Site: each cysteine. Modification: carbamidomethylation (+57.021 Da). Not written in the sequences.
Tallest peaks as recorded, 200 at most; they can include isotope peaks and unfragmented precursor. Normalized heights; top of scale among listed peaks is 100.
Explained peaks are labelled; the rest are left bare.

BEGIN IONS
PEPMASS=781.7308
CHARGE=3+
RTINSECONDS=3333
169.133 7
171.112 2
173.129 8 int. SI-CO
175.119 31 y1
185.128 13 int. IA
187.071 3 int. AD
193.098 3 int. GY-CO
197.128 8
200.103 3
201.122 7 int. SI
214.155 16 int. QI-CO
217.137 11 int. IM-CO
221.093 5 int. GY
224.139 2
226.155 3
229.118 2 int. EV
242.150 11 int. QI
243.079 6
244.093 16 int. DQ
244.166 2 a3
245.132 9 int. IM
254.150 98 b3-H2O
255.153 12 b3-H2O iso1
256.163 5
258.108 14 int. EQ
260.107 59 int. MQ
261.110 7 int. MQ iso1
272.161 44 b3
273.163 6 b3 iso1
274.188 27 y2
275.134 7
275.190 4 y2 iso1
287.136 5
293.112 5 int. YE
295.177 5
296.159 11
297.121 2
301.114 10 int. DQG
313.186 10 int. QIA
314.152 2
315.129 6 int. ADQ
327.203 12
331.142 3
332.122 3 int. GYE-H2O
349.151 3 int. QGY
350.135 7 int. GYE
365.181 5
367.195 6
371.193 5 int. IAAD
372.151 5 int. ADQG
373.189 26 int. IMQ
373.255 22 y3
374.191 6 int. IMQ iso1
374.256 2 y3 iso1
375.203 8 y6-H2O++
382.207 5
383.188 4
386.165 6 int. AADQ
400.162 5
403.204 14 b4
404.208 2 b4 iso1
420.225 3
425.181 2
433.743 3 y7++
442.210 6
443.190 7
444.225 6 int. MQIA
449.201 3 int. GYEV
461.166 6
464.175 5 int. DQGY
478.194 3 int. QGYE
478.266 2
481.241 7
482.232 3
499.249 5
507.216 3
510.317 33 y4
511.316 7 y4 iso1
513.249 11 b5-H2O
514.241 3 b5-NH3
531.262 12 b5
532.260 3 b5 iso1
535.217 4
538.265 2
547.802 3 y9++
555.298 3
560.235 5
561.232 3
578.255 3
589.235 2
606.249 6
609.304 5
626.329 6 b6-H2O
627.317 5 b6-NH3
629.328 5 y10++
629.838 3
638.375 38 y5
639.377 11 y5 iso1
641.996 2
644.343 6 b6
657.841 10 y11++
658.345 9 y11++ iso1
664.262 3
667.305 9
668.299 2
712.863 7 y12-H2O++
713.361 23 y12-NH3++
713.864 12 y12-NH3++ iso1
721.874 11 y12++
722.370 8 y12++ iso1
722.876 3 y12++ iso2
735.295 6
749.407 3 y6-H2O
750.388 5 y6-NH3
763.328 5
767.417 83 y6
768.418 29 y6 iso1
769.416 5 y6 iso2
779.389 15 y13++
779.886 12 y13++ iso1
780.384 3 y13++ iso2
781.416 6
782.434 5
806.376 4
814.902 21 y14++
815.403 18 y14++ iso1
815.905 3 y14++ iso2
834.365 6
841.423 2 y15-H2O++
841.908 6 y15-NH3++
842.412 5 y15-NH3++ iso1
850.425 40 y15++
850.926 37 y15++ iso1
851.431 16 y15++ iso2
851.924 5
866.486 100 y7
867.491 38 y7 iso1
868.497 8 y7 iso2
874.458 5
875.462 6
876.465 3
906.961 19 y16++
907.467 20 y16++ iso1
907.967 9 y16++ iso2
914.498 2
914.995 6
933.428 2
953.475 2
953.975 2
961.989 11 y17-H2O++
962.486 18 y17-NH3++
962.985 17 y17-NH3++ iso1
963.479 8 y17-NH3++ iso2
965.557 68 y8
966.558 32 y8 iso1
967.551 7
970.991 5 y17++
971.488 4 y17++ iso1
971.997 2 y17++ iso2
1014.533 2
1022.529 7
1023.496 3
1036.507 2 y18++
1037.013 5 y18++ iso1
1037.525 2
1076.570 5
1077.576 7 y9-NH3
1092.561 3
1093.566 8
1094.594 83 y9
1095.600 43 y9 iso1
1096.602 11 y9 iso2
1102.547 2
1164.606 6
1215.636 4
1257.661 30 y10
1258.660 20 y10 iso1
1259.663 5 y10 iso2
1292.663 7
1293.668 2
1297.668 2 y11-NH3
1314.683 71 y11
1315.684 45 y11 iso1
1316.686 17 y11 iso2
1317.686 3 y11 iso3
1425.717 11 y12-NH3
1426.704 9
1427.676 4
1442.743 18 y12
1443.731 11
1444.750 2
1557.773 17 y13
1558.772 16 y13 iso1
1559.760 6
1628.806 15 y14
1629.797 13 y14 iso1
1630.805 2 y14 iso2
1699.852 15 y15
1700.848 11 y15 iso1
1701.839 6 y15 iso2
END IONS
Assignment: ASIMQIAADQGYEVVEQHVVR
How sure: near certain
Other candidates: -
Modifications: none
Chemical formula: C101H163N29O33S
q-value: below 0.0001
Precursor neutral mass: 2342.171 Da

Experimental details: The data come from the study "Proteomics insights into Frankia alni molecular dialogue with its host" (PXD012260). Taxon: Frankia alni ACN14a. Experimental condition: strain: ACN14a. Cleaved with trypsin. Run on Q Exactive.